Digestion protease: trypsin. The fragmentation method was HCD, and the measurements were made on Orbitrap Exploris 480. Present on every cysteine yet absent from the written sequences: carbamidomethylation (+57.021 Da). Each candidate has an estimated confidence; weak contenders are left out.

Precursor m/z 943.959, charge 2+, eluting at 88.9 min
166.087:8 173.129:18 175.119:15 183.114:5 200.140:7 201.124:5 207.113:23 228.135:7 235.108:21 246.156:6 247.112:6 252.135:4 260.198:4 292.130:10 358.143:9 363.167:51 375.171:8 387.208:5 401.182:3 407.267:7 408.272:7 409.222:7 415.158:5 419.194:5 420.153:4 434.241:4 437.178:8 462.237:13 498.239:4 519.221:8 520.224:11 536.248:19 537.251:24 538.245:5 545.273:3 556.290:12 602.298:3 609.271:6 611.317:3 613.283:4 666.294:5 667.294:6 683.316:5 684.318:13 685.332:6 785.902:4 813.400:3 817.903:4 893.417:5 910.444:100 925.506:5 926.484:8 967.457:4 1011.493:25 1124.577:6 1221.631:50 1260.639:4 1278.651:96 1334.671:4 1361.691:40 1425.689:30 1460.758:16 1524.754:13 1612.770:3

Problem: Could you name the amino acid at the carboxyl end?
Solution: That is arginine (R).

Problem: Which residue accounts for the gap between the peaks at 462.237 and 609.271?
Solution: The distance between the peaks is 147.034, which fits the residue mass of methionine (M) with oxidation, 147.035.

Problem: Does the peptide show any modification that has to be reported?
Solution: Affirmative: oxidation on M5.

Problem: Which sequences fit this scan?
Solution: AYQVM[+15.9949]GPLTPQEFYAR (prob. 99%)

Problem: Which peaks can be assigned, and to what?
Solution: 175.119 [y1]; 200.140 [int(QV-28)]; 207.113 [a2]; 228.135 [int(QV)]; 235.108 [b2]; 246.156 [y2]; 247.112 [int(VM[+15.9949])]; 292.130 [int(YQ)]; 363.167 [b3]; 375.171 [int(QVM[+15.9949])]; 409.222 [y3]; 434.241 [a4]; 462.237 [b4]; 545.273 [b5-64]; 556.290 [y4]; 602.298 [b6-64]; 609.271 [b5]; 611.317 [y10^2+]; 666.294 [b6]; 685.332 [y5]; 817.903 [y14-18^2+]; 893.417 [y7-17]; 910.444 [y7]; 1011.493 [y8]; 1124.577 [y9]; 1221.631 [y10]; 1260.639 [y11-18]; 1278.651 [y11]; 1361.691 [y12-64]; 1425.689 [y12]; 1460.758 [y13-64]; 1524.754 [y13]

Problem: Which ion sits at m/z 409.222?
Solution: m/z 409.222 is assigned as y3, that is, the last 3 residues (YAR), charge 1+.

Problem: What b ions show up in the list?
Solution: b2, b3, b4, b5 and b6.

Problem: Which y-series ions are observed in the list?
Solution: y1, y2, y3, y4, y5, y7, y8, y9, y10, y11, y12 and y13.

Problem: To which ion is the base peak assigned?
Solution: The m/z 910.444 peak is y7, meaning the last 7 residues (PQEFYAR), charge 1+.